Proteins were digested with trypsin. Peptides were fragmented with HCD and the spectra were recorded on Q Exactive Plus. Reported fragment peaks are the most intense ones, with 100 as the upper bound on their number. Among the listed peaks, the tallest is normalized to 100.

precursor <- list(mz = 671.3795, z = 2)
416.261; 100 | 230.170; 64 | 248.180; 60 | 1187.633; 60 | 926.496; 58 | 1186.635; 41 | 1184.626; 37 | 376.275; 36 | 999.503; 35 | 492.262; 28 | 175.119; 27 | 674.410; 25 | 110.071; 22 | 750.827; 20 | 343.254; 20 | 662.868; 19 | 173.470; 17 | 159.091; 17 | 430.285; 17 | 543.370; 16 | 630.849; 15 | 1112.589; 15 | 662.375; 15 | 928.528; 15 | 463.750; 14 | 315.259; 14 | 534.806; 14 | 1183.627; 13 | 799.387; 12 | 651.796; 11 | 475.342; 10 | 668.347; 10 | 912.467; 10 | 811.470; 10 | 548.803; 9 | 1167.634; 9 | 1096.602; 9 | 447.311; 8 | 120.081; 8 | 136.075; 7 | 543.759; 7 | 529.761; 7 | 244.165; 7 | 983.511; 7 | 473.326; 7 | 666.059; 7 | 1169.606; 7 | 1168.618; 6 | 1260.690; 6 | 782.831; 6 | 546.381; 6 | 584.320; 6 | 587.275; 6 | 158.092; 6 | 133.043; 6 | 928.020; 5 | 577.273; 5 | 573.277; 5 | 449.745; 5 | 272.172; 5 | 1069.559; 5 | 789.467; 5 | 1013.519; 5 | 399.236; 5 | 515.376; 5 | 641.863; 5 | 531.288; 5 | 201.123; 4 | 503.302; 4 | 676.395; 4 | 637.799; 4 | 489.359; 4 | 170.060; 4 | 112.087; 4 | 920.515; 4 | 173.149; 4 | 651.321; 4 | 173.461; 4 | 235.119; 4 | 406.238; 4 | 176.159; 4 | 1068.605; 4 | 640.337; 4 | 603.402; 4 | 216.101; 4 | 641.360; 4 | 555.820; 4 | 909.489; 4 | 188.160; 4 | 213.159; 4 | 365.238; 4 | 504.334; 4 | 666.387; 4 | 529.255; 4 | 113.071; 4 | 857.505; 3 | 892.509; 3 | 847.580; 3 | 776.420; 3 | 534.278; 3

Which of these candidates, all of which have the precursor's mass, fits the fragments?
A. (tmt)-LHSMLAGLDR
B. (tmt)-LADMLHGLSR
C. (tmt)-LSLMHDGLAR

C. The number of matched b and y ions is 8 for A, 5 for B and 21 for C.

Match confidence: near certain
Ions assigned:
| m/z | ion |
|---|---|
| 110.07 | immonium H |
| 112.09 | immonium R-NH3 |
| 158.09 | y1-NH3 |
| 175.12 | y1 |
| 201.12 | internal-SL |
| 230.17 | cleaved tag |
| 315.26 | a1 |
| 343.25 | b1 |
| 399.24 | y4-NH3 |
| 406.24 | b5++ |
| 416.26 | y4 |
| 430.29 | b2 |
| 463.75 | b6++ |
| 492.26 | b7++ |
| 515.38 | a3 |
| 531.29 | y5 |
| 543.37 | b3 |
| 548.80 | b8++ |
| 584.32 | b9++ |
| 651.32 | y6-NH3 |
| 662.38 | precursor-H2O++ |
| 662.87 | precursor-NH3++ |
| 668.35 | y6 |
| 674.41 | b4 |
| 799.39 | y7 |
| 811.47 | b5 |
| 912.47 | y8 |
| 926.50 | b6 |
| 983.51 | b7 |
| 999.50 | y9 |
| 1068.61 | a8 |
| 1096.60 | b8 |
| 1167.63 | b9 |